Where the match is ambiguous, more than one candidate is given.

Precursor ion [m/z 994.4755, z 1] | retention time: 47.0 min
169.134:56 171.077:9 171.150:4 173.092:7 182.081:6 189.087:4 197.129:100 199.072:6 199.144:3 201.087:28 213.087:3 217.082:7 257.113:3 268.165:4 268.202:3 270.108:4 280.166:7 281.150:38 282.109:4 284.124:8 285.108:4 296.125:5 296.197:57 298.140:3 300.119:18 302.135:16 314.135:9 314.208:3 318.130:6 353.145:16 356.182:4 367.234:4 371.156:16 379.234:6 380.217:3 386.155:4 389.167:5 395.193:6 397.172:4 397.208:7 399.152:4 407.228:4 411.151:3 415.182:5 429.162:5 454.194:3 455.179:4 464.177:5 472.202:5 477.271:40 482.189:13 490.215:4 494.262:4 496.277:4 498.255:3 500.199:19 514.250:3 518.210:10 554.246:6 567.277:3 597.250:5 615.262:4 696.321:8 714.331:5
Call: AETSEPVVY
Confidence: confident, 99%
Other candidates: none close
Modifications: none | Chemical formula: C44H67N9O17 | Calculated mass: 993.4655 Da | Mass error: +2.7 ppm | Matched intensity: 47% | Protein match: Putative ATP-dependent RNA helicase DHX57 (DHX57, Q6P158) | Residues: 401-409 | Species: Homo sapiens | Observed mass: 993.468 Da | Residues whose order the peaks leave open: A1-E2
What each peak is:
int. PVV	296.197
y4	477.271
y2	281.150
b2	201.087
b5-H2O	500.199
int. ETS-H2O	300.119
b4-H2O	371.156
b3	302.135
b5	518.210
int. SEP	314.135
b7-H2O	696.321
a2	173.092
int. ETS	318.130
y1	182.081
int. TSEP	415.182
b6-H2O	597.250
b4	389.167
int. SEP-H2O	296.125
b7	714.331
b6	615.262
a5	490.215
y3	380.217

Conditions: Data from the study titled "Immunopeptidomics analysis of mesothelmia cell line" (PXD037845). Source organism: Homo sapiens. The peptides were not produced by a protease digestion step. The peptides were measured on Orbitrap Fusion.